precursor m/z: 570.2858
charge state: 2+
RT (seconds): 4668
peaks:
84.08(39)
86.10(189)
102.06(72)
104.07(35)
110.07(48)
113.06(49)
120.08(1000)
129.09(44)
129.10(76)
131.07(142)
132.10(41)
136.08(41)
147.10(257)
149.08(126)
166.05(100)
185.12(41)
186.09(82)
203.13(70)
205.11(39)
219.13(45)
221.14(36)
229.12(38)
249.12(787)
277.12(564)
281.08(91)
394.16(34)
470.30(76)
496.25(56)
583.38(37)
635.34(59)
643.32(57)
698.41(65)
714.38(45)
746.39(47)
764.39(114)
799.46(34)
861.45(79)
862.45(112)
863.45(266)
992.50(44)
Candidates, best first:
1) FEVEKILDM[+15.9949], probability 99%
PTMs: oxidation on M9 | Monoisotopic mass: 1138.5580 Da | Intensity explained: 68% | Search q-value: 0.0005 | Protein match: M-phase phosphoprotein 8 (MPHOSPH8, Q99549) | Protein positions: 59-67 | Order not shown by the fragments: K5-I6
Matched peaks: [(166.05, "y1"), (281.08, "y2"), (394.16, "y3"), (635.34, "y5"), (764.39, "y6"), (863.45, "y7"), (992.50, "y8"), (277.12, "b2"), (799.46, "y7-64"), (249.12, "a2"), (229.12, "int EV"), (470.30, "int VEKI"), (84.08, "immonium K-17"), (86.10, "immonium L/I"), (102.06, "immonium E"), (120.08, "immonium F")]

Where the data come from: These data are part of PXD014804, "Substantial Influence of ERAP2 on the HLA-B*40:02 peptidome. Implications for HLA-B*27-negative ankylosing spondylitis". The specimen is from Homo sapiens. Sample conditions: strain: HMy2.C1R transfected with HLA-B*40:02; material: B lymphoblastoid cells; extract: HLA class I-bound peptides (W6/32 immunoaffinity, acid elution). Which protease was used? None; the peptides were measured undigested. Instrument and fragmentation method: Q Exactive, HCD.